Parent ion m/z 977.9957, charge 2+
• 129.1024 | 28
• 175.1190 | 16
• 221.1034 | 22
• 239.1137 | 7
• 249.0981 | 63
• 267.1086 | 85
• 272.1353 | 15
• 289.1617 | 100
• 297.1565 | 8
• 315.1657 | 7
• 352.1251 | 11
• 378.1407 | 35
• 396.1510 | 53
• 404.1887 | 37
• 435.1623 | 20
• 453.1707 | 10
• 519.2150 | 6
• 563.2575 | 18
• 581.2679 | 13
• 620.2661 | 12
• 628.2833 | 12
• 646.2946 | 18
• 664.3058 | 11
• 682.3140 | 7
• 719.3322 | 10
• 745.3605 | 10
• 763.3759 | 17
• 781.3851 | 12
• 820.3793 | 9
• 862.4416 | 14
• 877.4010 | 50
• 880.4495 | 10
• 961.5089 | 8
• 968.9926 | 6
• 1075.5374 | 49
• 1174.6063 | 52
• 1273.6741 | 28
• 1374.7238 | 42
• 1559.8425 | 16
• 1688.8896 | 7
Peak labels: y1 +R (175.12) | y2 +N (289.16) | y3 +D (404.19) | y4 +D (519.22) | y5 +T (620.27) | y6 +V (719.33) | y7 +T (820.38) | y8 +G (877.40) | y10 +VV (1075.54) | y11 +V (1174.61) | y12 +V (1273.67) | y13 +T (1374.72) | y15 +GK (1559.84) | y16 +E (1688.89) | b2 +EH (267.11) | b3 +E (396.15) | b4 +G (453.17) | b5 +K (581.27) | b6 +T (682.31) | b7 +V (781.39) | b8 +V (880.45) | y2-NH3 (272.14) | b2-H2O (249.10) | b3-H2O (378.14) | b4-H2O (435.16) | b5-H2O (563.26) | b6-H2O (664.31) | b7-H2O (763.38) | b8-H2O (862.44) | b9-H2O (961.51) | a2 (239.11) | p-H2O 2+ (968.99) | EGK-H2O internal (297.16) | EGK internal (315.17)
Matches: {"EHEGKTVVVVGTVTDDNR": 0.99}
Modified residues: none
Formula: C81H135N25O31
Theoretical neutral mass: 1953.9756 Da
Matched intensity: 89%
Neutral mass: 1953.977 Da
Residues the ladder does not order: E1-H2

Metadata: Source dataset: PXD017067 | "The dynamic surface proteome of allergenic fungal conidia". Conditions of this sample: organism: Alternaria alternata; material: resting conidia. The digestion used trypsin. MS instrument: Q Exactive.